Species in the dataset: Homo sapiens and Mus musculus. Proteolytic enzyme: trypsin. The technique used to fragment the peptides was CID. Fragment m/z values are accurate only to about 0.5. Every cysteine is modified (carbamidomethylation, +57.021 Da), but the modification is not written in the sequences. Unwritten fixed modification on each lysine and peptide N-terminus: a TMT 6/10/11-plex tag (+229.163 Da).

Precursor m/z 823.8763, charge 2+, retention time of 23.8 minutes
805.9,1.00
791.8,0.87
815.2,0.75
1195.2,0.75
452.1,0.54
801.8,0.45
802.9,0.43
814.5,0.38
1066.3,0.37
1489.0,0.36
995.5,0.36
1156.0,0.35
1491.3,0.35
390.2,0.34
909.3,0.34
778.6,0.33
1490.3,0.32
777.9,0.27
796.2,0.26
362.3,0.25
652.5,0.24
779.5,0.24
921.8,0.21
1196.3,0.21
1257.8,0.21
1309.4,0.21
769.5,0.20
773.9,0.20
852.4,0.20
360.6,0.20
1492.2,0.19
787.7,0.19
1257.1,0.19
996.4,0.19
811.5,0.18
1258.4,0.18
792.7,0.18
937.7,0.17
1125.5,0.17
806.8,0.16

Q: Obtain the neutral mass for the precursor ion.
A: 1645.738 Da. Working: subtract the proton mass 1.00728 from the m/z, then multiply by 2.

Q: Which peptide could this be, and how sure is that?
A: CTSCGTVAENYR - 0.99

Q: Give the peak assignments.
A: a1 = 362.3; b1 = 390.2; y3 = 452.1; y5 = 652.5; precursor-H2O 2+ = 815.2; y7 = 852.4; y8 = 909.3; b7 = 995.5; b7 M+1 = 996.4; b8 = 1066.3; b10 = 1309.4

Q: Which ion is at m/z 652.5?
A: At m/z 652.5: y5, corresponding to the last 5 residues (AENYR), charge 1+.

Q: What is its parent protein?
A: NAD-dependent protein deacylase sirtuin-5, mitochondrial (Sirt5, Q8K2C6, Mus musculus), residues 166 to 177.